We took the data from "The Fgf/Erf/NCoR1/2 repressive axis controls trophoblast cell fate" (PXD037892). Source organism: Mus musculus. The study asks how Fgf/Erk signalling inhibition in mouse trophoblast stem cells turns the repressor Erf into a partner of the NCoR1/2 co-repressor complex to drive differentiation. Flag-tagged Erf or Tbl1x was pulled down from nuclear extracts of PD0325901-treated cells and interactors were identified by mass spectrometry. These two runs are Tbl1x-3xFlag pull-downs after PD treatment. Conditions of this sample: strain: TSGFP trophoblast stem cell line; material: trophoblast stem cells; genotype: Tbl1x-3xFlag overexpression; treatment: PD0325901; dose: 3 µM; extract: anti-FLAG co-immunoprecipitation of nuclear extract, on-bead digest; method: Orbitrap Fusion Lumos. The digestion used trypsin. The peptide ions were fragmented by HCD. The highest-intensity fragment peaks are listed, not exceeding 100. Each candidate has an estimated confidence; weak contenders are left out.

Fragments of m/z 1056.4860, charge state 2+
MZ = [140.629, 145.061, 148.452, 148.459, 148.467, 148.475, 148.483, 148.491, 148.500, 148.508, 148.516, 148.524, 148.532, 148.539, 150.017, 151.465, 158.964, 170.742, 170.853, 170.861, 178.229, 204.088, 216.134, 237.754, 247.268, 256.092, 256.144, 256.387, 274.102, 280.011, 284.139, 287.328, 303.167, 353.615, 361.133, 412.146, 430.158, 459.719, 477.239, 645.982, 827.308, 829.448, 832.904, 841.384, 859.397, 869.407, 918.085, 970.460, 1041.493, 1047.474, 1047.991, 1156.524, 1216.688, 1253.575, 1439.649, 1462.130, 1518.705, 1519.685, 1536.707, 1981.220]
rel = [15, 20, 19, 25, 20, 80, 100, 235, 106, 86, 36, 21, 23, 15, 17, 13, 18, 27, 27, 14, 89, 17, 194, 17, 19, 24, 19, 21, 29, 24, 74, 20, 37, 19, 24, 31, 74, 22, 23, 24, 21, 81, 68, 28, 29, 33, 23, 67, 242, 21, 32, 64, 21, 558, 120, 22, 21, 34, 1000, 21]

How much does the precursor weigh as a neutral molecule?
Neutral mass = 2 × (m/z − 1.00728) = 2110.957 Da.

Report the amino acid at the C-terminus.
Arginine (R).

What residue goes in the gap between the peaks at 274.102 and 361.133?
Delta = 87.031; match: serine (S) (residue mass 87.032).

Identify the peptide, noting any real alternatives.
1. GSESSKPWPDATTYGAGSASR [confident, 99%]

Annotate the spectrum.
477.239 (y5), 869.407 (y9), 970.460 (y10), 1041.493 (y11), 1156.524 (y12), 1253.575 (y13), 1439.649 (y14), 1536.707 (y15), 832.904 (y16++), 145.061 (b2), 274.102 (b3), 361.133 (b4), 859.397 (b8), 1518.705 (y15-H2O), 1519.685 (y15-NH3), 256.092 (b3-H2O), 430.158 (b5-H2O), 841.384 (b8-H2O), 1047.474 (precursor-H2O++), 216.134 (int SK), 256.144 (int PW-CO), 284.139 (int PW), 303.167 (int SSK)

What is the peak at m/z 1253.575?
Ion y13 is the peak at m/z 1253.575: the last 13 residues (PDATTYGAGSASR), charge 1+.